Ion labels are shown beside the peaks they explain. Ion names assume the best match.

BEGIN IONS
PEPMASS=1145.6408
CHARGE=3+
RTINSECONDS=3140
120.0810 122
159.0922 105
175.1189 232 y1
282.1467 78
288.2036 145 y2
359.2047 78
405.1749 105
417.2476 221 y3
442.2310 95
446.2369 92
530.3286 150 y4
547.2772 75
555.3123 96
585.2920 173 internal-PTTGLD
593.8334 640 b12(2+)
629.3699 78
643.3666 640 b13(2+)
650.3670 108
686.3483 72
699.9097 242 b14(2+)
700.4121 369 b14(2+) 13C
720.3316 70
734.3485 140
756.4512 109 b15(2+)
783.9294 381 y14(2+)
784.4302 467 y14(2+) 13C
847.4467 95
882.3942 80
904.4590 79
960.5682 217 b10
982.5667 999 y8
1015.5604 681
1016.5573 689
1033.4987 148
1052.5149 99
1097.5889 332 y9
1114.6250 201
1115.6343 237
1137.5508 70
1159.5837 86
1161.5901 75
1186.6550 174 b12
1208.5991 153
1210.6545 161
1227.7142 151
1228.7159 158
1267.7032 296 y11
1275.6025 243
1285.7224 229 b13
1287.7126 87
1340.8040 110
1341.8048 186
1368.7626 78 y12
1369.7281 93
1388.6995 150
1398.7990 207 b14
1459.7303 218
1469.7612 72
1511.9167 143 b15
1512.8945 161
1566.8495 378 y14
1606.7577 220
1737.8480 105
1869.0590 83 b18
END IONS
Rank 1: VGLAAALLHNPEVLILDEPTTGLDPNQLLEIR
Confidence: fairly high, 90%
PTMs: none
Explained intensity: 53%
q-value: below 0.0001
Precursor neutral mass: 3433.901 Da

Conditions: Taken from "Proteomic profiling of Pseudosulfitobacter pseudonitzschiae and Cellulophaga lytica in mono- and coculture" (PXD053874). Species listed for the study: Cellulophaga lytica and Pseudosulfitobacter pseudonitzschiae. The sample: material: cells from agar colonies; medium: RMAR agar (1.2% agar). Proteolysis was carried out with trypsin. These are HCD spectra acquired on Orbitrap Exploris 480.